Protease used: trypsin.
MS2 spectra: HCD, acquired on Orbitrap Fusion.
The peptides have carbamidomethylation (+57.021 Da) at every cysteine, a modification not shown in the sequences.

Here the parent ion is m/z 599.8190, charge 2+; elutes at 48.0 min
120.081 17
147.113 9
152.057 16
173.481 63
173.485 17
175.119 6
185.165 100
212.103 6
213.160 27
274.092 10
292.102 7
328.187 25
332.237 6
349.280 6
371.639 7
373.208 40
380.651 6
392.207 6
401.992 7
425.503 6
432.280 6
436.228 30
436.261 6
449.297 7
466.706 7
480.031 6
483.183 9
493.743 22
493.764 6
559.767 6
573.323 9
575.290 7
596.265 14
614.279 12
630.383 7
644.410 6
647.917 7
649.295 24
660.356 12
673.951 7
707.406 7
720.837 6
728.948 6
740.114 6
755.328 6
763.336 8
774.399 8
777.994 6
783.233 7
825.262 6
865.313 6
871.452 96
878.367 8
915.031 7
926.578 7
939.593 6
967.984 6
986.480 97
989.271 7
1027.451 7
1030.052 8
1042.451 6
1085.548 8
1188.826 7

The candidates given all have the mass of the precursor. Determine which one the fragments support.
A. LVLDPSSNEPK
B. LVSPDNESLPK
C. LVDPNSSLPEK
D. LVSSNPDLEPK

C fits best. b and y ions with a match: 6 for A, 6 for B, 12 for C and 6 for D.

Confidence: 0.99
Fragment matches: 185.165 -> a_2; 986.480 -> y_9; 871.452 -> y_8; 373.208 -> y_3; 436.228 -> y_8²⁺; 213.160 -> b_2; 328.187 -> b_3; 493.743 -> y_9²⁺; 660.356 -> y_6; 573.323 -> y_5; 147.113 -> y_1; 1085.548 -> y_10; 774.399 -> y_7; 212.103 -> int PN